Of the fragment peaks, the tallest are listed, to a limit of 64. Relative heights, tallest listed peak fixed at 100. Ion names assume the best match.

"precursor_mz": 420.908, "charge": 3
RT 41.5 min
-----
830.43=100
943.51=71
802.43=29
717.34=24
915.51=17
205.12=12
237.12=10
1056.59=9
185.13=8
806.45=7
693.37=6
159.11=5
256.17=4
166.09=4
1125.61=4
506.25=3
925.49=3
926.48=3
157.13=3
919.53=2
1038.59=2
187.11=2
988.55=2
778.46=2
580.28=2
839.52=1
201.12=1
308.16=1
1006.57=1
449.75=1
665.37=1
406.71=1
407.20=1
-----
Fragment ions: 205.12 (y2 +SV) | 506.25 (b4) | 717.34 (b6 +PN) | 830.43 (b7 +L) | 943.51 (b8 +L) | 1056.59 (b9 +L) | 187.11 (y2-H2O) | 406.71 (b7-H2O^2+) | 407.20 (b7-NH3^2+) | 926.48 (b8-NH3) | 1038.59 (b9-H2O) | 1125.61 (b10-H2O) | 802.43 (a7) | 915.51 (a8) | 201.12 (int LS) | 580.28 (int PRDPN) | 693.37 (int PRDPNL)
Best match: HPRDPNLLLSV (99%)
Molecular formula: C56H93N17O16; Calculated monoisotopic mass: 1259.6986 Da; Explained intensity: 84%; Bonds covered: 5 of 10; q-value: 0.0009; Neutral mass: 1259.702 Da

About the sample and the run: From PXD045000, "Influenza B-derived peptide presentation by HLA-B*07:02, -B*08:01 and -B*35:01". The biological material was derived from Homo sapiens. Sample conditions: strain: C1R.B*07:02; material: B-lymphoblastoid cells; genotype: transfected with HLA-B*07:02; treatment: uninfected; extract: HLA class I peptides immunopurified with W6/32 antibody; fraction: pool 4. There was no protease digestion in this experiment. MS/MS acquired on Q Exactive.